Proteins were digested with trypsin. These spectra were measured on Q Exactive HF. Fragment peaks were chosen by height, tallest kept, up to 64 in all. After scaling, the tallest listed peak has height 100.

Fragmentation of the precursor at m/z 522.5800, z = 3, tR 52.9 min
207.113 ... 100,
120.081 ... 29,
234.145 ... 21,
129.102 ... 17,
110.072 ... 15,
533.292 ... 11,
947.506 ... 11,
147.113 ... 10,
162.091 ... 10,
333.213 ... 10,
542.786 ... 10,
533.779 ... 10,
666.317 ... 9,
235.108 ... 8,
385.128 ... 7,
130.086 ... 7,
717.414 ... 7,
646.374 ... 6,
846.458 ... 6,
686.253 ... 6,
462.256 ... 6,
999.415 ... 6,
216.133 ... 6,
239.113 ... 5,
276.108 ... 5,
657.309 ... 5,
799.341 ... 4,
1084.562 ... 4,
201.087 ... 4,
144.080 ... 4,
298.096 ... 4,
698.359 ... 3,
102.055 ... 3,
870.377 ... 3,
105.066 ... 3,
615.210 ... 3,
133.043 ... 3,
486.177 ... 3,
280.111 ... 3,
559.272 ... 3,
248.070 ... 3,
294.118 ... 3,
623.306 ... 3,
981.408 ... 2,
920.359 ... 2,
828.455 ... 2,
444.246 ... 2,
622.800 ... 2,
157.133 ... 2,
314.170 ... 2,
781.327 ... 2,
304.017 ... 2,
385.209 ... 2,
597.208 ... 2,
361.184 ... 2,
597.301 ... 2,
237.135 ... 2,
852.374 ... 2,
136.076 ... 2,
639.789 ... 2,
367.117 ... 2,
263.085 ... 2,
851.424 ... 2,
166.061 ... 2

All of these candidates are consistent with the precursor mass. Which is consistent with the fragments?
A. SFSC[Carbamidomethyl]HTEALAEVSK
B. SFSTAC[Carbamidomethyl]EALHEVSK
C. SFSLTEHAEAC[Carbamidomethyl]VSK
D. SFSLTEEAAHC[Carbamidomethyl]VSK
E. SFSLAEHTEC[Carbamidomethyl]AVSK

A, i.e. SFSC[Carbamidomethyl]HTEALAEVSK.

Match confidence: 99%
Ion assignments: imm. E (102.06), imm. H (110.07), imm. F (120.08), y1-H2O (129.10), y1-NH3 (130.09), imm. C(cam) (133.04), y1 (147.11), internal EA (201.09), a2 (207.11), y2-H2O (216.13), y2 (234.15), b2 (235.11), internal HT (239.11), internal SC[Carbamidomethyl] (248.07), internal C[Carbamidomethyl]H (298.10), internal EAL (314.17), y3 (333.21), internal SC[Carbamidomethyl]H-H2O (367.12), internal SC[Carbamidomethyl]H (385.13), internal EALA (385.21), y4-H2O (444.25), y4 (462.26), internal SC[Carbamidomethyl]HT (486.18), y5 (533.29), y10-H2O^2 (533.78), y10^2 (542.79), y11^2 (622.80), y11^2 iso1 (623.31), y6 (646.37), y12-H2O^2 (657.31), y12^2 (666.32), y7 (717.41), y8 (846.46), b8 (920.36), y9 (947.51), y10 (1084.56)